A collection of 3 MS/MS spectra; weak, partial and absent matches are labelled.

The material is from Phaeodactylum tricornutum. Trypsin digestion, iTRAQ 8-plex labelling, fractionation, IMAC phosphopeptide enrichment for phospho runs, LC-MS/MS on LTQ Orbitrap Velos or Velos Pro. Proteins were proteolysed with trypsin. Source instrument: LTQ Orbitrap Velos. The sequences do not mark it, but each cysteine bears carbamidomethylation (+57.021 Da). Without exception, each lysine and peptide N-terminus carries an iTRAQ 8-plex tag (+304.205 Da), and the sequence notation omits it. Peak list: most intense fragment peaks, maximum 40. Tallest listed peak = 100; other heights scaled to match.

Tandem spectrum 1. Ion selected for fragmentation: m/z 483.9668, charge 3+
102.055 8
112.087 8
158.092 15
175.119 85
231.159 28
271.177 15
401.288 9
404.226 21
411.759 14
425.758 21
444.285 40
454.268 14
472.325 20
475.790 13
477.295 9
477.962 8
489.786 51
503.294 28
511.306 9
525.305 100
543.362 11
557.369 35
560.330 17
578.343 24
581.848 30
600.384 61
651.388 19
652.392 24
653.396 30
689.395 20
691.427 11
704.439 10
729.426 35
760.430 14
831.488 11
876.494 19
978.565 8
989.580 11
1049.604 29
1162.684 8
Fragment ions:
- y1 +R, 175.12
- y3 +LL, 401.29
- y4 +A, 472.33
- y5 +A, 543.36
- y6 +G, 600.38
- y7 +E, 729.43
- y8 +F, 876.49
- y9 +I, 989.58
- b1(2+) +R, 231.16
- b4(2+) +IFE, 425.76
- b5(2+) +G, 454.27
- b6 +A, 978.57
- b6(2+), 489.79
- b7 +A, 1049.60
- b7(2+), 525.31
- b8 +L, 1162.68
- b8(2+), 581.85
- y1-NH3, 158.09
- y2-NH3, 271.18
- b2-NH3, 557.37
- b3-NH3, 704.44
- precursor-H2O(3+), 477.96
- Imm-E, 102.06
- Imm-R-NH3, 112.09
Likeliest peptide: RIFEGAALLR [high]
Bonds covered: 9 of 9 | Protein: Small ribosomal subunit protein uS4 N-terminal domain-containing protein (PTTT1_LOCUS29513, A0A8J9X856)

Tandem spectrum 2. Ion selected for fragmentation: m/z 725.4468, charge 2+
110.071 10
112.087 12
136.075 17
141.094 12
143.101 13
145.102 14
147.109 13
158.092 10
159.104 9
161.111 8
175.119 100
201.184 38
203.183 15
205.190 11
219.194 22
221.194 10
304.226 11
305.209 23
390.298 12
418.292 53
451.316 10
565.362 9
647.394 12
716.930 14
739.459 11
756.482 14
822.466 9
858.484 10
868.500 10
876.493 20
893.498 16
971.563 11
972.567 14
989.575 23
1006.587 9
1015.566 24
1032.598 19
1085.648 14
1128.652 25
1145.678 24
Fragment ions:
- y1 +R, 175.12
- y7, 756.48
- y9 +FE, 1032.60
- b1 +I, 418.29
- b2 +F, 565.36
- b5 +EGA, 822.47
- b6 +A, 893.50
- b7 +L, 1006.59
- y1-NH3, 158.09
- y7-NH3, 739.46
- y8-NH3, 868.50
- y9-NH3, 1015.57
- a1, 390.30
- precursor-NH3(2+), 716.93
- Imm-R-NH3, 112.09
Likeliest peptide: IFEGAALLRR [high]
Bonds covered: 7 of 9 | Protein: Small ribosomal subunit protein uS4 N-terminal domain-containing protein (PTTT1_LOCUS29513, A0A8J9X856)

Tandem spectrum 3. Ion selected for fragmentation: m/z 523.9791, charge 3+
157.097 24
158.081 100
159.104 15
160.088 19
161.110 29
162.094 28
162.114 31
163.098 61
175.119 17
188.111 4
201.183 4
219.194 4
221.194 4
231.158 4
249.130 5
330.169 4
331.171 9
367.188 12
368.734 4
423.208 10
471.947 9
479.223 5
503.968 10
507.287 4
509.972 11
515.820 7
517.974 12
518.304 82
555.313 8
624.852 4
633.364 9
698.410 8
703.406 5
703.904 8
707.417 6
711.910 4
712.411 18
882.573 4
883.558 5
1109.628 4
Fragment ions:
- y1 +R, 175.12
- y3(2+) +KE, 368.73
- y6 +PFE, 1109.63
- y6(2+), 555.31
- b1(2+) +R, 231.16
- b6(2+), 698.41
- precursor-H2O(3+), 517.97
- precursor-NH3(3+), 518.30
Likeliest peptide: RPFEKER [medium]